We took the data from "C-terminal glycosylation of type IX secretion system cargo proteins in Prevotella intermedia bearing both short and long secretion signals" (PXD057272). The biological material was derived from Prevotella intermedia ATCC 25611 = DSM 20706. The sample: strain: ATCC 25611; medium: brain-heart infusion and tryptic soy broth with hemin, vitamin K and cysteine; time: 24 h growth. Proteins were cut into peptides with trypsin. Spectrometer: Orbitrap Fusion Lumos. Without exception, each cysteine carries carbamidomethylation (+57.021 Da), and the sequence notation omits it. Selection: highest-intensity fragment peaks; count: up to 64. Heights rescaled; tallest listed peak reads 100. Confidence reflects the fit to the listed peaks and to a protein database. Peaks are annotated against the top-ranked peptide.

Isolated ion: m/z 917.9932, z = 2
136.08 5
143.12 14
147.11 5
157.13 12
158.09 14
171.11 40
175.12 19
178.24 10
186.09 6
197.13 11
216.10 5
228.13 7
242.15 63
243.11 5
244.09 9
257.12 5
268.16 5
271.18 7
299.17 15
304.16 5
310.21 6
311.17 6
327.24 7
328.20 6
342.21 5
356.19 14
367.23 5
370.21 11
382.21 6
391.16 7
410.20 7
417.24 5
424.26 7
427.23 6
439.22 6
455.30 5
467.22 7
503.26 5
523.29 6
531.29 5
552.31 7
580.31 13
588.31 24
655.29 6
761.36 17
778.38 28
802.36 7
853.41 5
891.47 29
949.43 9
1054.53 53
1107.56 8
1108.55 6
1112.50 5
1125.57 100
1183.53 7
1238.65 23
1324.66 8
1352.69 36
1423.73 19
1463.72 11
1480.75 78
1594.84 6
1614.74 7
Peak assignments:
y1 +R: 175.12
y2 +E: 304.16
y3 +L: 417.24
y4 +N: 531.29
y5 +G: 588.31
y6 +W(kyn): 778.38
y7 +L: 891.47
y8 +Y: 1054.53
y9 +A: 1125.57
y10 +I: 1238.65
y11 +N: 1352.69
y12 +A: 1423.73
y13 +G: 1480.75
b2 +GL: 171.11
b3 +A: 242.15
y1-NH3: 158.09
y6-NH3: 761.36
y9-H2O: 1107.56
y9-NH3: 1108.55
y13-NH3: 1463.72
b7-NH3: 580.31
a2: 143.12
int. AN: 186.09
int. NI: 228.13
int. GAN: 243.11
int. ANI: 299.17
int. IGAN: 356.19
int. ANIA: 370.21
int. YLW(kyn): 467.22
imm. Y: 136.08
Best match: GLAIGANIAYLW(kyn)GNLER (probable, 90%)
Molecular formula: C83H131N23O24; Error: -1.0 ppm; Share of listed intensity explained: 75%; Backbone bonds with an ion: 15 of 16; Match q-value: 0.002; Order not shown by the fragments: G1-L2